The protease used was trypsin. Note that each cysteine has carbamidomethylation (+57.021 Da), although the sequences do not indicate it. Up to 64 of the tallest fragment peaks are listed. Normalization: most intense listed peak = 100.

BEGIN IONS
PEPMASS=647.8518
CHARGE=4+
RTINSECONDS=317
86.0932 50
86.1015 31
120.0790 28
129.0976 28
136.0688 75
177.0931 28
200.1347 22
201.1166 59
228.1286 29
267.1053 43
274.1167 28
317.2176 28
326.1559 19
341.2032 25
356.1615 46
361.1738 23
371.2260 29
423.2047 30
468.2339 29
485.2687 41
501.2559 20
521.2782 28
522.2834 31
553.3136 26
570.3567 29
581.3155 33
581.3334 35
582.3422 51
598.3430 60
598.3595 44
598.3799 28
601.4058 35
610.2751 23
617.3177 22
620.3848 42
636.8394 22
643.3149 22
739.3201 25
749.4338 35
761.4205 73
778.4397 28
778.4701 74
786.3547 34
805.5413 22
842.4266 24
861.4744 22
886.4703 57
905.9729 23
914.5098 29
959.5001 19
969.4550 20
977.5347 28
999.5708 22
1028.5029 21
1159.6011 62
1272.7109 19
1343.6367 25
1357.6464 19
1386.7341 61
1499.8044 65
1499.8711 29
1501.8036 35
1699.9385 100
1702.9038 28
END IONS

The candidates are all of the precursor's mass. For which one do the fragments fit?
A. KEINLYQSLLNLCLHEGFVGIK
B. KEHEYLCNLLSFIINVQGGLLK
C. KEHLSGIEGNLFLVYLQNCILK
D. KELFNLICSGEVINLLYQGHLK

Option A, KEINLYQSLLNLCLHEGFVGIK. Ion types: b and y; matched: 16 for A, 0 for B, 0 for C and 2 for D.

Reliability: very strong
Interpreted peaks:
- 120.0790: immonium F
- 200.1347: y4-NH3++
- 317.2176: y3
- 371.2260: b3
- 485.2687: b4
- 581.3334: b5-NH3
- 598.3595: b5
- 620.3848: y6
- 636.8394: y11++
- 749.4338: y7
- 761.4205: b6
- 886.4703: y8
- 905.9729: y16-NH3++
- 914.5098: y16++
- 959.5001: b8-NH3
- 999.5708: y9
- 1159.6011: y10
- 1386.7341: y12
- 1499.8044: y13
- 1699.9385: y15
- 1702.9038: b14